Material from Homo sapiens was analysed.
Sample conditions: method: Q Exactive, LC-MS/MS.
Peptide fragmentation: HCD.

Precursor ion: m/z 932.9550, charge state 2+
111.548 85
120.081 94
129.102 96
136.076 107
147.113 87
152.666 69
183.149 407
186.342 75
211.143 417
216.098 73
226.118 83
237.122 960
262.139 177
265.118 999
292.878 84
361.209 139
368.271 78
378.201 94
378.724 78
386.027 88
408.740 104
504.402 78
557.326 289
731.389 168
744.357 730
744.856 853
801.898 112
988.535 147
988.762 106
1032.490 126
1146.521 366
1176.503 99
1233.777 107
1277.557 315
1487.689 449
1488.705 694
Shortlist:
1. TYIPLMDNADSSPVVDK (confidence 98%)
Share of listed intensity explained: 81% | Cleavages seen: 9 of 16 | Protein: Kinectin (KTN1, Q86UP2) | Protein's organism: Homo sapiens | Precursor neutral mass: 1863.895 Da | Residues whose order the peaks leave open: T1-Y2, P4-L5, D7-D10, P13-V14
Peaks accounted for: 129.102 = y1-18, 136.076 = imm Y, 147.113 = y1, 183.149 = IP-28 internal, 211.143 = IP internal, 237.122 = a2, 262.139 = y2, 265.118 = b2, 361.209 = y3, 378.201 = b3, 557.326 = y5, 731.389 = y7, 744.357 = y14^2+, 744.856 = y14^2+ 13C, 1146.521 = y11, 1277.557 = y12, 1487.689 = y14, 1488.705 = y14 13C